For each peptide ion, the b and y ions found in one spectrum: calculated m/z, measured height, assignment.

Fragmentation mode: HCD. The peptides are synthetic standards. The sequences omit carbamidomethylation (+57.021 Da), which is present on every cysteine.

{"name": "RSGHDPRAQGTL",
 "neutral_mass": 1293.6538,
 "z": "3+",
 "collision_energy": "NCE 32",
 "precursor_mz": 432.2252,
 "msms": [[132.102,18,"y1"],[219.614,15,"b4^2"],[233.150,5,"y2"],[277.128,18,"b5^2"],[301.162,5,"b3"],[403.704,2,"b7^2"],[438.221,6,"b4"],[439.223,3,"b8^2"],[503.252,4,"b9^2"],[531.763,18,"b10^2"],[553.248,100,"b5"],[582.287,10,"b11^2"],[742.421,11,"y7"]]}

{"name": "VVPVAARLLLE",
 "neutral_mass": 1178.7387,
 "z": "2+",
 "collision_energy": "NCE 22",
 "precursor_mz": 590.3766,
 "msms": [[199.144,5,"b2"],[261.145,3,"y2"],[491.308,100,"y9^2"],[516.850,1,"b10^2"],[785.488,3,"y7"],[919.609,3,"b9"],[981.609,10,"y9"]]}

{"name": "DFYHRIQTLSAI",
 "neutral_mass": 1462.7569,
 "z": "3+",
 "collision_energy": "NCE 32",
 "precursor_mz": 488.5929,
 "msms": [[132.102,100,"y1"],[203.139,17,"y2"],[263.103,17,"b2"],[360.167,3,"b5^2"],[416.709,2,"b6^2"],[426.166,2,"b3"],[480.738,50,"b7^2"],[531.262,88,"b8^2"],[563.225,5,"b4"],[587.804,34,"b9^2"],[631.320,52,"b10^2"],[666.838,14,"b11^2"],[719.326,9,"b5"],[832.410,10,"b6"],[960.469,10,"b7"],[1061.516,5,"b8"],[1174.600,2,"b9"]]}

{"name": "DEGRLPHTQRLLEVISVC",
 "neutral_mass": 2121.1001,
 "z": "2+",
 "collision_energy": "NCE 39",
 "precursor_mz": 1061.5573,
 "msms": [[179.048,100,"y1"],[245.077,32,"b2"],[278.117,23,"y2"],[302.098,7,"b3"],[365.149,6,"y3"],[458.199,81,"b4"],[517.754,5,"b9^2"],[571.283,21,"b5"],[595.805,15,"b10^2"],[652.347,5,"b11^2"],[668.336,4,"b6"],[773.410,49,"b13^2"],[805.395,16,"b7"],[822.944,17,"b14^2"],[879.487,14,"b15^2"],[906.443,6,"b8"],[923.003,21,"b16^2"],[932.512,5,"y8"],[939.523,23,"y16^2"],[972.537,5,"b17^2"],[1004.044,41,"y17^2"],[1034.501,6,"b9"],[1088.613,6,"y9"],[1216.672,6,"y10"],[1317.719,7,"y11"],[1551.831,41,"y13"],[1664.915,11,"y14"]]}

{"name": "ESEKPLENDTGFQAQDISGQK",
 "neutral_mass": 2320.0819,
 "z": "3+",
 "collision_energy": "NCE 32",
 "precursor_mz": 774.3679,
 "msms": [[147.113,17,"y1"],[217.082,12,"b2"],[275.171,9,"y2"],[332.193,25,"y3"],[346.124,4,"b3"],[419.225,74,"y4"],[474.219,5,"b4"],[532.309,31,"y5"],[571.272,3,"b5"],[572.262,6,"b10^2"],[647.336,50,"y6"],[684.356,6,"b6"],[738.336,4,"b13^2"],[775.394,43,"y7"],[813.399,10,"b7"],[846.432,100,"y8"],[895.397,3,"b16^2"],[927.442,9,"b8"],[974.490,45,"y9"],[1042.469,12,"b9"],[1121.559,10,"y10"],[1143.516,6,"b10"],[1178.580,21,"y11"],[1200.538,23,"b11"],[1279.628,5,"y12"],[1347.606,8,"b12"]]}

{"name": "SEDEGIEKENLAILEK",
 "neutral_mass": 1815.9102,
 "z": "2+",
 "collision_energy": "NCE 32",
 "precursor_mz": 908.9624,
 "msms": [[147.113,57,"y1"],[217.082,24,"b2"],[276.155,57,"y2"],[332.109,28,"b3"],[389.239,100,"y3"],[461.151,11,"b4"],[502.324,29,"y4"],[518.173,17,"b5"],[529.316,5,"y9^2"],[566.244,6,"b10^2"],[573.361,18,"y5"],[622.786,13,"b11^2"],[631.257,16,"b6"],[658.304,21,"b12^2"],[678.890,14,"y12^2"],[686.445,4,"y6"],[714.846,5,"b13^2"],[743.412,16,"y13^2"],[800.488,8,"y7"],[800.925,14,"y14^2"],[888.395,7,"b8"],[929.530,18,"y8"],[1017.437,10,"b9"],[1057.625,20,"y9"],[1131.480,14,"b10"],[1186.668,34,"y10"],[1244.564,17,"b11"],[1315.601,40,"b12"],[1356.773,13,"y12"],[1428.685,25,"b13"],[1541.769,9,"b14"],[1670.812,5,"b15"]]}

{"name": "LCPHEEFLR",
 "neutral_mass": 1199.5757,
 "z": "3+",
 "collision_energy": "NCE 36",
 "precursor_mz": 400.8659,
 "msms": [[175.119,46,"y1"],[274.122,4,"b2"],[288.203,9,"y2"],[415.711,75,"y6^2"],[435.271,25,"y3"],[464.238,7,"y7^2"],[564.314,50,"y4"],[693.357,100,"y5"],[830.416,34,"y6"],[927.468,3,"y7"]]}

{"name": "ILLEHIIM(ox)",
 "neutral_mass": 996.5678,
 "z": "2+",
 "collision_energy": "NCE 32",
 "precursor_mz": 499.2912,
 "msms": [[166.053,65,"y1"],[227.175,52,"b2"],[279.137,22,"y2"],[340.259,3,"b3"],[392.221,5,"y3"],[442.749,2,"y7^2"],[529.280,39,"y4"],[606.361,100,"b5"],[658.323,18,"y5"],[719.445,40,"b6"],[771.407,86,"y6"],[832.529,4,"b7"],[884.491,45,"y7"]]}

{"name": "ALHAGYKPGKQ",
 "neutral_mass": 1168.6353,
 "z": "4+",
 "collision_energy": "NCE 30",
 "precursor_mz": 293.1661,
 "msms": [[147.076,31,"y1"],[161.597,2,"b3^2"],[215.126,36,"y4^2"],[275.171,25,"y2"],[279.174,2,"y5^2"],[322.187,29,"b3"],[329.179,8,"y9^3"],[332.193,27,"y3"],[366.873,2,"y10^3"],[389.216,4,"y7^2"],[393.224,3,"b4"],[424.735,7,"y8^2"],[429.246,100,"y4"],[450.246,3,"b5"],[493.264,8,"y9^2"],[557.341,6,"y5"],[720.404,5,"y6"],[777.425,5,"y7"],[848.462,4,"y8"]]}

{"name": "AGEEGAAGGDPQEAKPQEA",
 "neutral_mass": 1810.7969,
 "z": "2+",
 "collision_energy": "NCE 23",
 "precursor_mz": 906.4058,
 "msms": [[258.108,8,"b3"],[387.151,12,"b4"],[444.209,100,"y4"],[515.210,33,"b6"],[572.304,38,"y5"],[586.247,46,"b7"],[643.268,8,"b8"],[643.341,17,"y6"],[700.290,8,"b9"],[713.334,12,"y15^2"],[772.384,12,"y7"],[777.855,12,"y16^2"],[797.361,12,"b17^2"],[815.317,54,"b10"],[861.882,21,"b18^2"],[997.495,62,"y9"],[1040.428,8,"b12"],[1112.522,8,"y10"],[1226.565,42,"y12"],[1240.508,12,"b14"],[1297.602,25,"y13"],[1368.603,29,"b15"],[1425.661,8,"y15"]]}

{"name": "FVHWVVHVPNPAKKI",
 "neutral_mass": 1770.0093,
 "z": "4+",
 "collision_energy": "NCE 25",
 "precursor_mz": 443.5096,
 "msms": [[132.102,15,"y1"],[247.144,16,"b2"],[260.197,14,"y2"],[278.694,28,"y5^2"],[335.206,12,"y9^3"],[368.229,5,"y10^3"],[384.203,8,"b3"],[384.242,54,"y7^2"],[388.292,11,"y3"],[433.777,27,"y8^2"],[453.243,36,"b7^2"],[459.329,7,"y4"],[463.278,14,"y12^3"],[502.306,16,"y9^2"],[502.777,28,"b8^2"],[508.965,100,"y13^3"],[541.988,14,"y14^3"],[547.312,7,"b14^3"],[551.303,4,"b9^2"],[551.840,9,"y10^2"],[556.382,22,"y5"],[570.282,4,"b4"],[608.325,95,"b10^2"],[669.351,14,"b5"],[694.414,4,"y12^2"],[767.477,28,"y7"],[905.478,4,"b7"],[1004.547,7,"b8"]]}

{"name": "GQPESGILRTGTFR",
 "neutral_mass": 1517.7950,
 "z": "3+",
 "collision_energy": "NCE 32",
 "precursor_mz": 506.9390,
 "msms": [[175.119,2,"y1"],[186.087,9,"b2"],[510.801,3,"y9^2"],[554.317,26,"y10^2"],[581.304,2,"y5"],[618.838,17,"y11^2"],[667.365,100,"y12^2"]]}

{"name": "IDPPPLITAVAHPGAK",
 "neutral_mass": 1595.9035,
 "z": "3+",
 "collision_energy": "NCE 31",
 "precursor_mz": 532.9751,
 "msms": [[147.113,13,"y1"],[229.118,27,"b2"],[255.145,3,"y5^2"],[275.171,2,"y3"],[290.664,3,"y6^2"],[340.198,5,"y7^2"],[372.224,36,"y4"],[375.716,4,"y8^2"],[426.240,3,"y9^2"],[482.782,2,"y10^2"],[509.283,9,"y5"],[580.320,17,"y6"],[587.851,24,"y12^2"],[633.361,2,"b6"],[636.377,100,"y13^2"],[679.389,12,"y7"],[684.904,81,"y14^2"],[742.417,3,"y15^2"],[746.445,2,"b7"],[750.426,10,"y8"],[851.473,21,"y9"],[964.557,6,"y10"],[1077.641,2,"y11"],[1174.694,13,"y12"],[1271.747,5,"y13"]]}